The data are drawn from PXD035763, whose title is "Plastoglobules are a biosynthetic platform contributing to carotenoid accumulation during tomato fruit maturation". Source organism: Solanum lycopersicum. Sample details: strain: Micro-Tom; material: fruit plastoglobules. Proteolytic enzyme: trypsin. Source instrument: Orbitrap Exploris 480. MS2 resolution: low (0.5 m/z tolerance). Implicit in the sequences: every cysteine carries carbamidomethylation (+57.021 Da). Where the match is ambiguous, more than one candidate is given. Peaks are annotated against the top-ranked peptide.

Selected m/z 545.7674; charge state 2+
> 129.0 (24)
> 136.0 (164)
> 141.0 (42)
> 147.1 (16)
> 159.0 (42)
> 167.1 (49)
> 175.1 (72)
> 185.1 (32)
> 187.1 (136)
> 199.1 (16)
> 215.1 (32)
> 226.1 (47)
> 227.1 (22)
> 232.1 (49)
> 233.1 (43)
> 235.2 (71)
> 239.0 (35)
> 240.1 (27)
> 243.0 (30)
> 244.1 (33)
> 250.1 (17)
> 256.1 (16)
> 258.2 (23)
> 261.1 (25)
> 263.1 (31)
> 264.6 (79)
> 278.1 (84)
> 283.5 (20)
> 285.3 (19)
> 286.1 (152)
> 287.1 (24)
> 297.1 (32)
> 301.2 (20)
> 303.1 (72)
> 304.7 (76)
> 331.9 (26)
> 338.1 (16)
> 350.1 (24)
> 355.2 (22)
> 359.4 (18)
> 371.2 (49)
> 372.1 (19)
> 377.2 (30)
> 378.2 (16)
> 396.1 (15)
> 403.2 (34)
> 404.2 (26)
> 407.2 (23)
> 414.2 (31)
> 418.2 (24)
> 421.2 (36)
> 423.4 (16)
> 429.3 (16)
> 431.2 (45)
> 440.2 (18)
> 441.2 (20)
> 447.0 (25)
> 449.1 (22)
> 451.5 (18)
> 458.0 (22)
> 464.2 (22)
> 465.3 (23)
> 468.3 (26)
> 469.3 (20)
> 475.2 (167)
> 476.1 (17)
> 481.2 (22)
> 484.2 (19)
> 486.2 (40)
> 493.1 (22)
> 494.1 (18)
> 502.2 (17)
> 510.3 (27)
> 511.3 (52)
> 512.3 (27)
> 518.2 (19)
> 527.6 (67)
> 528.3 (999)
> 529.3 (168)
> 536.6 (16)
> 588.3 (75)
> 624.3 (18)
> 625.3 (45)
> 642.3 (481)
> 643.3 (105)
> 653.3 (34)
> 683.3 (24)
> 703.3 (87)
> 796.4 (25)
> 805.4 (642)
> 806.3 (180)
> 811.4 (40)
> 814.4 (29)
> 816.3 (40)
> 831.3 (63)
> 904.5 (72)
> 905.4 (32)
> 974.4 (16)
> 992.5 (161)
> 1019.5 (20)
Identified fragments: y1 +R (175.1) | y2 +G (232.1) | y3 +A (303.1) | y5 +PQ (528.3) | y6 +N (642.3) | y7 +Y (805.4) | y8 +V (904.5) | y9 +D (1019.5) | b2 +AD (187.1) | b3 +V (286.1) | b4 +Y (449.1) | y2-NH3 (215.1) | y4-NH3 (414.2) | y5-NH3 (511.3) | y6-NH3 (625.3) | a2 (159.0) | a3 (258.2) | a4 (421.2) | a8 (831.3) | imm(Y) (136.0) | y5+i (529.3) | y7+i (806.3) | y8+i (905.4)
Interpretation: ADVYNPQAGR (99%)
Mods: none
Molecular formula: C46H71N15O16
Calculated monoisotopic mass: 1089.5203 Da
Error: -0.1 ppm
Explained intensity: 57%
Taxon: Solanum lycopersicum